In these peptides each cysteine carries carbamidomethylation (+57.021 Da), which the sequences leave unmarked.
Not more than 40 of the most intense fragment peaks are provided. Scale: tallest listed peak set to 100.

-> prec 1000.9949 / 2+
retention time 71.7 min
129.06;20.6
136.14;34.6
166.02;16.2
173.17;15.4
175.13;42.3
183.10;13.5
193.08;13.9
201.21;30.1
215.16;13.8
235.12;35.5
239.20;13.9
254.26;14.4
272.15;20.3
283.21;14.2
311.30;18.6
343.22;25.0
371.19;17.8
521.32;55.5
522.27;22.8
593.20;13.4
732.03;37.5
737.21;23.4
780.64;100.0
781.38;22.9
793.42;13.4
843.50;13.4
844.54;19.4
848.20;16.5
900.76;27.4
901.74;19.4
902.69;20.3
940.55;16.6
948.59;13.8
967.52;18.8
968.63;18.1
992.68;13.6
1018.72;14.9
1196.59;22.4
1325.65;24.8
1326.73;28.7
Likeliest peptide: VTIGAPHENDAFLDFAQR (prob. 0.99)
Modified residues: none
Elemental formula: C89H133N25O28
Theoretical neutral mass: 1999.9752 Da
Matched intensity: 48%
Bond coverage: 10 of 17
Source protein: Aromatic amino acid aminotransferase (pat, A0R5X8)
Location: 329-346
Species: Mycolicibacterium smegmatis
Residues the ladder does not order: V1-T2, N9-D10, A11-D14, F15-Q17
Peak identities:
mz,ion
175.13,y1
521.32,y4
967.52,y8
1196.59,y10
1325.65,y11
732.03,y12^2
780.64,y13^2
844.54,y15^2
201.21,b2
371.19,b4
183.10,b2-18
173.17,a2
343.22,a4
522.27,y4 13C

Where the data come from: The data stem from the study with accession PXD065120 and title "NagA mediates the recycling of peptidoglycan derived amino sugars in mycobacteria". Origin (species): Mycolicibacterium smegmatis. Recorded for this sample: material: whole cells; medium: Middlebrook 7H9; time: mid-exponential phase (OD600 0.8); genotype: wild type. Digested with trypsin. Spectrometer: Orbitrap Fusion. The fragment scans are low resolution (about ±0.5 m/z).